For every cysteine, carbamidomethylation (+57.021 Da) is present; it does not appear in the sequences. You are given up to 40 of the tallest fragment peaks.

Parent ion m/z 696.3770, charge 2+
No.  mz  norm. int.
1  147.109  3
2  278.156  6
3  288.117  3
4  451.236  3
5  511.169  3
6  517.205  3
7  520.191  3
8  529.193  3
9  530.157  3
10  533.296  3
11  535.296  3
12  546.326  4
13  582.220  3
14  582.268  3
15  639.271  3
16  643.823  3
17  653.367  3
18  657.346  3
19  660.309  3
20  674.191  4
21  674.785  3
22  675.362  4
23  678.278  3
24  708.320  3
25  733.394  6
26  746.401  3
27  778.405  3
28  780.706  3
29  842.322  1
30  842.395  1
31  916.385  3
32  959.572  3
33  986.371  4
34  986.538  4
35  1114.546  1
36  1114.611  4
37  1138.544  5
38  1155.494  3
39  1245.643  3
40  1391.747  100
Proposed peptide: IRQATYPGVQMK
How sure: probable, 90%
PTMs: none; Elemental formula: C61H102N18O17S; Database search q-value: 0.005; Residues whose order the peaks leave open: I1-Y6, P7-V9
Ion assignments: y(2) 278.16 | b(6) 733.39 | b(9) 986.54 | b(10) 1114.61 | b(11) 1245.64 | precursor 1391.75

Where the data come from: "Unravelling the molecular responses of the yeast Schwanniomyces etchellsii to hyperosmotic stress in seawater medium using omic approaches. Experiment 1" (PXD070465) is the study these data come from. Experimental condition: organism: Schwanniomyces etchellsii; strain: CECT 11406; material: yeast cells. Protease: trypsin. MS used: TripleTOF 6600+.